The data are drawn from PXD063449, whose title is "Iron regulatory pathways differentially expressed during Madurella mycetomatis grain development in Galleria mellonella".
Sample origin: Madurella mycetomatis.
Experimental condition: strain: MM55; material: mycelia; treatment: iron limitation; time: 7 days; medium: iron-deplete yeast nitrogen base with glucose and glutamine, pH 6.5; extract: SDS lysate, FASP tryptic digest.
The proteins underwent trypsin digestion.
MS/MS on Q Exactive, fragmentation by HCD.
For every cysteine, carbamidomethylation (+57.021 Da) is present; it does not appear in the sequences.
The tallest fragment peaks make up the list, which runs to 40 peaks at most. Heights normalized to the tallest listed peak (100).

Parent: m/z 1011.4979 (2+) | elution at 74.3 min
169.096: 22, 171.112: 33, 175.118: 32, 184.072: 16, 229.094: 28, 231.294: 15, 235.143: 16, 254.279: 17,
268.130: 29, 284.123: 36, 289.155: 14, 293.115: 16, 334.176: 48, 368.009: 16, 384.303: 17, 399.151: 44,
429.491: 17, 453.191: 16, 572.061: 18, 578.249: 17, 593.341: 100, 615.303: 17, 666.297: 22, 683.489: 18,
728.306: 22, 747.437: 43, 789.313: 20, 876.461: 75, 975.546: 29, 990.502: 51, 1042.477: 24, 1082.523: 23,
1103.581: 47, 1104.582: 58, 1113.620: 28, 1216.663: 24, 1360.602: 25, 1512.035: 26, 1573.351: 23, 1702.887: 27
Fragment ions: 175.118 = y1 +R | 593.341 = y5 | 876.461 = y8 +PAD | 990.502 = y9 +N | 1103.581 = y10 +L | 1216.663 = y11 +I | 229.094 = b2 +NN | 789.313 = b7-NH3 | 284.123 = PAD internal | 578.249 = PSTYE internal | 1104.582 = y10 iso1
Possible identities: {"NNPSTYEILNPADFGLTR": "90%"}
Molecular formula: C89H136N24O30
Theoretical neutral mass: 2020.9854 Da
Precursor mass error: -2.1 ppm
Matched intensity: 42%
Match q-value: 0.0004
Stretches of unproven order: P3-E7, P11-D13, F14-T17